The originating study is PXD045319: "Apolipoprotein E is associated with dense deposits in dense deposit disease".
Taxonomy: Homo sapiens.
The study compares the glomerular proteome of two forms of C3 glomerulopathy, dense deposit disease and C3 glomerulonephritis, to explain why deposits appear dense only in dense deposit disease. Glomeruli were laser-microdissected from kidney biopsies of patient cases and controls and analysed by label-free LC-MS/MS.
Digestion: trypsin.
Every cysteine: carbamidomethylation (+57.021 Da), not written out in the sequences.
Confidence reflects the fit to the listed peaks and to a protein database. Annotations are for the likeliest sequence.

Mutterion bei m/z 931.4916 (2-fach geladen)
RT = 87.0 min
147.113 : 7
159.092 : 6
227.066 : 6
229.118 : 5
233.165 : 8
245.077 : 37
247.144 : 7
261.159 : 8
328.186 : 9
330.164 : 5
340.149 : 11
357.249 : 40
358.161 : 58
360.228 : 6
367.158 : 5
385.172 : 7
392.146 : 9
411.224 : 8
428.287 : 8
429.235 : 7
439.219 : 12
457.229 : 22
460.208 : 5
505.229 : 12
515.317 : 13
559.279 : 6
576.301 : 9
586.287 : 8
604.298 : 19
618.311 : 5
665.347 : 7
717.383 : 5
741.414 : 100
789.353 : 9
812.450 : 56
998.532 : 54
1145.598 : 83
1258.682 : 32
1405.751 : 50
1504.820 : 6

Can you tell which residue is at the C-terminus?
Lysine (K).

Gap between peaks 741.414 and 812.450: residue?
The residue mass of alanine (A) is 71.037, which matches the gap of 71.036.

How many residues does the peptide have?
It contains 16 residues.

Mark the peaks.
- y1, 147.113
- y3, 357.249
- y4, 428.287
- y5, 515.317
- y7, 741.414
- y8, 812.450
- y9, 998.532
- y10, 1145.598
- y11, 1258.682
- y12, 1405.751
- y13, 1504.820
- b2, 245.077
- b3, 358.161
- b4, 457.229
- b5, 604.298
- b6, 717.383
- b2-H2O, 227.066
- b3-H2O, 340.149
- b4-H2O, 439.219
- b5-H2O, 586.287
- a3, 330.164
- a4, 429.235
- a5, 576.301
- int DL, 229.118
- int FI-CO, 233.165
- int VF, 247.144
- int FI, 261.159
- int DLV, 328.186
- int LVF, 360.228
- int APES, 385.172
- imm. W, 159.092

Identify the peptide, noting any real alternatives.
* EDLVFIFWAPESAPLK (confidence 0.99)

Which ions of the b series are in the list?
b2, b3, b4, b5 and b6.